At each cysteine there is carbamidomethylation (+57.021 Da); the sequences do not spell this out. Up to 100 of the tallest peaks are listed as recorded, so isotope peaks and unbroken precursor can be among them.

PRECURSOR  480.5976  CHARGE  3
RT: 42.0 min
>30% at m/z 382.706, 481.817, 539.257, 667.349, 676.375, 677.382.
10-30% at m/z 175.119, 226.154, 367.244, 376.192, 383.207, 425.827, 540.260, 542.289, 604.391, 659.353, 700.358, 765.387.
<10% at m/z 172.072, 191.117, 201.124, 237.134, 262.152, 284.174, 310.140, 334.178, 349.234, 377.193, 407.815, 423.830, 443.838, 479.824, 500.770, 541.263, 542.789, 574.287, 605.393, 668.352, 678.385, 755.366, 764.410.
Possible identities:
1. RPIPPDPKYNSR - confident, 99%
Mods: none | Molecular formula: C64H102N20O18 | Calculated monoisotopic mass: 1438.7681 Da | Precursor error: +2.0 ppm | Order not shown by the fragments: R1-I3, P4-D6
Assignments:
676.375	b6
539.257	y4
382.706	y6 2+
677.382	b6 isotope
667.349	y5
540.260	y4 isotope
383.207	y6 2+ isotope
367.244	b3
226.154	int PK
376.192	y3
175.119	y1
659.353	b6-NH3
334.178	y5 2+
668.352	y5 isotope
541.263	y4 2nd isotope
678.385	b6 2nd isotope
764.410	y6
310.140	int PPD
349.234	b3-H2O
377.193	y3 isotope
237.134	b2-NH3
262.152	y2

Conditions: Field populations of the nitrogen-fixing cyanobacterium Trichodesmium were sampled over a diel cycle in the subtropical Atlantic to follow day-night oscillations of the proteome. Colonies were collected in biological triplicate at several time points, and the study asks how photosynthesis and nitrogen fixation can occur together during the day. Experimental condition: organism: Trichodesmium; material: colonies of mixed morphology; setting: open ocean surface, subtropical Atlantic; extract: SDS protein extract, tryptic digest. Proteins were digested with trypsin. Mass spectrometer: Q Exactive HF.